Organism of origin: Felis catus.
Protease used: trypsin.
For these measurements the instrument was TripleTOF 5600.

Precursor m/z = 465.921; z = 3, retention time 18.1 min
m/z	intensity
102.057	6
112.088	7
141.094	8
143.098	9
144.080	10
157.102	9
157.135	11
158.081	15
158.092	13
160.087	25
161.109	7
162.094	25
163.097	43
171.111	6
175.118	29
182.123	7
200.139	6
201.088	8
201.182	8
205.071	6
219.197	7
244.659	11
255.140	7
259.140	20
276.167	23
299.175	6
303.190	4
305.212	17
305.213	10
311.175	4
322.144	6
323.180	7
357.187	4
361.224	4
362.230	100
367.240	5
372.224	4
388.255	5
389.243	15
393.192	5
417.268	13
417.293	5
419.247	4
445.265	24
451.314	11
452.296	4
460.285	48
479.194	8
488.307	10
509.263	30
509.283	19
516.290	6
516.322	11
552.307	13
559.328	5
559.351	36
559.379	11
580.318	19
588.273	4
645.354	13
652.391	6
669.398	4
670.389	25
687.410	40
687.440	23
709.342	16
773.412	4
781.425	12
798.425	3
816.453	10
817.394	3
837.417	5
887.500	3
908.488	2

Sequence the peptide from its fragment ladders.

The precursor, m/z 465.921 with charge state 3+, has neutral mass 1394.741 Da.

From the C-terminus, the y series, with water plus one proton (19.018) as its origin:
y1 175.118: +156.100 = R
y2 276.167: +101.049 = T
y3 389.243: +113.076 = L/I
y4 460.285: +71.042 = A
y5 559.351: +99.066 = V
y6 687.410: +128.059 = Q
y7 816.453: +129.043 = E
y8 887.500: +71.047 = A
Difference between MH+ and the last y ion: 508.25 = possibly G + M(+15.99), after taking off the terminal +304.21 (order not shown)

b ions, from the N-terminus, starting at a proton (1.007):
b1 362.230: +361.223 = G with the terminal +304.21
b2 509.263: +147.033 = M(+15.99)
b3 580.318: +71.055 = A
b4 709.342: +129.024 = E
b5 837.417: +128.075 = Q

The matched peptide is [iTRAQ8plex]-GM[Oxidation]AEQVAITR, calculated mass 1394.749 Da. Note that the steps do not separate L from I.

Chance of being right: 0.99
Marked peaks: imm. R-NH3 112.088 | y1-NH3 158.092 | internal VA 171.111 | y1 175.118 | internal AE 201.088 | y2-NH3 259.140 | y2 276.167 | whole tag 305.212 | b1 362.230 | y3-NH3 372.224 | y3 389.243 | b2-CH4SO 445.265 | y4 460.285 | b2 509.263 | a3 552.307 | y5 559.351 | b3 580.318 | y6-H2O 669.398 | y6-NH3 670.389 | y6 687.410 | b4 709.342 | y7 816.453 | b5 837.417 | y8 887.500